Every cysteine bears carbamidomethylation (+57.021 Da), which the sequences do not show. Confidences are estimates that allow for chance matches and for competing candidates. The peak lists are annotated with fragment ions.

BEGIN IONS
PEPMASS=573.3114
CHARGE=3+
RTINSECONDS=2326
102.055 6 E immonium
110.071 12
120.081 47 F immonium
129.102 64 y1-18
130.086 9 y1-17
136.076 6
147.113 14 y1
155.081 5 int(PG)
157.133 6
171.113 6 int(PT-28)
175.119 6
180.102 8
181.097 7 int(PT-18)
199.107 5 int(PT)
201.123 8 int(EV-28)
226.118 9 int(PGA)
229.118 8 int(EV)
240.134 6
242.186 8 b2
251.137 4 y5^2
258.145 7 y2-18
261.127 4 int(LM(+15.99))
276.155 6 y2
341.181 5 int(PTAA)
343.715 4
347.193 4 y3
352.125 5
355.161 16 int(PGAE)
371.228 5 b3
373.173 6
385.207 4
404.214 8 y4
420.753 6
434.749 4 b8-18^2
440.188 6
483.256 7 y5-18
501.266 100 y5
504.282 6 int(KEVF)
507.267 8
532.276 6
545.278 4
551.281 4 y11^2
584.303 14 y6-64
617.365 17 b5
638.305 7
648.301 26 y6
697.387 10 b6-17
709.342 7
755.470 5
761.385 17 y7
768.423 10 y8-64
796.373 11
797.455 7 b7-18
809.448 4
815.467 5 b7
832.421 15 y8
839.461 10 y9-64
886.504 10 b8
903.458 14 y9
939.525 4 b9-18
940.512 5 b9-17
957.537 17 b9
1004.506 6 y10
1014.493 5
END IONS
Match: LKEVFPTAALM(+15.99)PGAEK 99%
Matched intensity: 81% | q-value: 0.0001 | From protein: Pseudouridine-5'-phosphatase (PUDP, Q08623) | Species: Homo sapiens | Residues whose order the peaks leave open: L1-K2, V4-F5

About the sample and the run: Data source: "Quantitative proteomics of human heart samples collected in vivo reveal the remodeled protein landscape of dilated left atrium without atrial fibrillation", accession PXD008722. Organism of origin: Homo sapiens. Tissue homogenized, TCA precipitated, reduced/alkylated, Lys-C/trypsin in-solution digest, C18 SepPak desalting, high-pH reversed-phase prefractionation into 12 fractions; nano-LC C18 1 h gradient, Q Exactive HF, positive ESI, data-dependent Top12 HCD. Recorded for this sample: material: right atrium biopsy; clinical group: mitral valve regurgitation; fraction: 2. Proteins were digested with trypsin. Fragmentation | HCD.